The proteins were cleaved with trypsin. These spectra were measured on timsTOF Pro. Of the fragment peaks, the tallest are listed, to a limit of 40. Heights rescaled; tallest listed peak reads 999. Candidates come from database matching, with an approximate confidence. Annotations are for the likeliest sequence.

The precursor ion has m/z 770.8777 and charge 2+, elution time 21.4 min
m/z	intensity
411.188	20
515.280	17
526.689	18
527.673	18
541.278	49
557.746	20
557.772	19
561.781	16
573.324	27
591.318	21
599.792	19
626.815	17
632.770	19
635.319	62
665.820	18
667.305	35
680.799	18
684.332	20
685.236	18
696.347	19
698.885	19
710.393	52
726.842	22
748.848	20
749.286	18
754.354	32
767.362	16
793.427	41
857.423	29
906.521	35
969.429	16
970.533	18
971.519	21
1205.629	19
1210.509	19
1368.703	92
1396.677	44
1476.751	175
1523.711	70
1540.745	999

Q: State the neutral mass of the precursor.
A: The m/z less the proton mass (1.00728), all multiplied by 2, is 1539.741 Da.

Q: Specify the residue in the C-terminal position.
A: Lysine (K)

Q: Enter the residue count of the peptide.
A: Residues: 14.

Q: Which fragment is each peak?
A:
573.324,y5+
710.393,y6+
857.423,y7+
970.533,y8+
635.319,y11++
1368.703,y12+
684.332,b7+
1210.509,b11+
793.427,y7-CH4SO+
541.278,y9-NH3++
1205.629,y11-CH4SO+
626.815,y11-NH3++
667.305,b7-NH3+
767.362,b8-CH4SO+
632.770,b12-NH3++
1540.745,precursor+

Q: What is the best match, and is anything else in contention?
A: GDVGNQLM[+15.9949]HQNALK
Probability correct: 99%

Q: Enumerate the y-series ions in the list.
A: y5, y6, y7, y8, y11 and y12.